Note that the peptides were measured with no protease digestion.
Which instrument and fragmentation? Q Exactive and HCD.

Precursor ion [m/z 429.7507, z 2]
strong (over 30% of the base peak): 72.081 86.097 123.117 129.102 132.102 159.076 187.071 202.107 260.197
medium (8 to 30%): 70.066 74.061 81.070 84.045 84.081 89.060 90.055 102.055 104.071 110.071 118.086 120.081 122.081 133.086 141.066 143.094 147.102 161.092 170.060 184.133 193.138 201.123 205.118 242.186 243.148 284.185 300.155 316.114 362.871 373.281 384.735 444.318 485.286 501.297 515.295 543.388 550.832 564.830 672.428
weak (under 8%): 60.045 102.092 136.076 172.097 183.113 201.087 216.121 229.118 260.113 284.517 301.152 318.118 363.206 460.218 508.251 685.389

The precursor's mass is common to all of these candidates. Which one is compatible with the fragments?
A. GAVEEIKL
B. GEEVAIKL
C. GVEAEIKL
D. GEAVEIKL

Answer: B
Compare the matched b and y ions: 3 for A, 8 for B, 3 for C and 5 for D.

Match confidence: 99%
Assigned peaks: imm(V) = 72.081 | imm(E-H2O) = 84.045 | imm(K-NH3) = 84.081 | imm(L/I) = 86.097 | imm(E) = 102.055 | y1 = 132.102 | a2 = 159.076 | b2 = 187.071 | y2-H2O = 242.186 | y2 = 260.197 | int. EVA = 300.155 | b3 = 316.114 | y3 = 373.281 | y4 = 444.318 | y5 = 543.388 | y6 = 672.428